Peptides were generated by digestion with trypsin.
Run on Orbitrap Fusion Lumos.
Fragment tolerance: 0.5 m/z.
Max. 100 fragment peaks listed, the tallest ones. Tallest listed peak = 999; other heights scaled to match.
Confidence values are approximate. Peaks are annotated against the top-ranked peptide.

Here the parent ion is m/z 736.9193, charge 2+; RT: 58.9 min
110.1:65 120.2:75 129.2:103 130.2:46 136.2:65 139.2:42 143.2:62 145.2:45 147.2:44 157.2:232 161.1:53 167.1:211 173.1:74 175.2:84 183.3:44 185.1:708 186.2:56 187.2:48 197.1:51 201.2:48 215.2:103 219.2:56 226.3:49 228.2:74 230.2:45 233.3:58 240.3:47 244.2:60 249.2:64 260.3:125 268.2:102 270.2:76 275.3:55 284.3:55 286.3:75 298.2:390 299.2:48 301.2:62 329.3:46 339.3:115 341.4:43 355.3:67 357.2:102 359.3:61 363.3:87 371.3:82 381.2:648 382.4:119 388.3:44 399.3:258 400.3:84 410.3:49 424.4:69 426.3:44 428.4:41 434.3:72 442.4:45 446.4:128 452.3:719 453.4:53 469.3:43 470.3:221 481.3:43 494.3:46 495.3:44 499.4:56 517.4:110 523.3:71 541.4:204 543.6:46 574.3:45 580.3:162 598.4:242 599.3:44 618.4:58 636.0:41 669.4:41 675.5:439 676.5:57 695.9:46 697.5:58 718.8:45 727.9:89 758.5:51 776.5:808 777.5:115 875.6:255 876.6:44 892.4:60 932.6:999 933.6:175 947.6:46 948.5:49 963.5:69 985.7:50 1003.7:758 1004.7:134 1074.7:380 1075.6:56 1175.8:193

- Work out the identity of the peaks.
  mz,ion
157.2,a2 or y1-H2O
167.1,b2-H2O
175.2,y1
185.1,b2
270.2,y2-H2O
286.3,a3
371.3,y3-H2O
452.3,b4-H2O
470.3,b4
499.4,y4-H2O
517.4,y4
523.3,b5-H2O
541.4,b5
580.3,b6-H2O or y10(2+)
598.4,b6
727.9,prec-H2O(2+)
875.6,y7
876.6,y7 isotope
932.6,y8
933.6,y8 isotope
985.7,y9-H2O
1003.7,y9
1004.7,y9 isotope

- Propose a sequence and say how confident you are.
  LAERAGMKVQTLR, 95%

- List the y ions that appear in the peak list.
  y1, y4, y7, y8 and y9.

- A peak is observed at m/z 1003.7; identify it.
  You are looking at y9 at m/z 1003.7, which corresponds to the last 9 residues (AGMKVQTLR), charge 1+.